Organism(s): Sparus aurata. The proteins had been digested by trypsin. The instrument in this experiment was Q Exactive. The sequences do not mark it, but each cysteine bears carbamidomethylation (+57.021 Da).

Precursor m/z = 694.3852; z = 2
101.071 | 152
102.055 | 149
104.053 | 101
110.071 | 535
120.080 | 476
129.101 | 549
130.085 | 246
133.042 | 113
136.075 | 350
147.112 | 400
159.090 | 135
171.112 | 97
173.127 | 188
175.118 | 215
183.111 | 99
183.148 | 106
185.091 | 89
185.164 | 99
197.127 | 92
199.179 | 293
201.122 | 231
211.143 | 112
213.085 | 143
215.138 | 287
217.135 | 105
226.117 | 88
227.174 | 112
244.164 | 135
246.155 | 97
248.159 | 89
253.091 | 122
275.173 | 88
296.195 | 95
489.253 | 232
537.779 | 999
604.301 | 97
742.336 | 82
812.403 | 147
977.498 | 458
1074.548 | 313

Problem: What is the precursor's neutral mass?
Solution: Take the m/z, subtract 1.00728, multiply what remains by 2, and you get 1386.756 Da.

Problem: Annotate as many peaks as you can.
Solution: y1 +R 175.118 | y2 +A 246.155 | y5 +TQE 604.301 | y8 +PYL 977.498 | y8^2 489.253 | y9 +P 1074.548 | y9^2 537.779 | b2 +LS 201.122 | b2-H2O 183.111 | b3-H2O 296.195 | a2 173.127 | immonium Q 101.071 | immonium E 102.055 | immonium Y 136.075

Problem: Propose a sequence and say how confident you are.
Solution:
  LSLPPYLTQEAR (0.99)

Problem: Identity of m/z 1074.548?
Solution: m/z 1074.548 is labelled y9, which refers to the last 9 residues (PPYLTQEAR), charge 1+.

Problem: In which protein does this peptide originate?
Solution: Ribosomal protein S6 kinase (RPS6KB1, A0A671V4D7), residues 306 to 317; number of other genes with the same peptide: 1.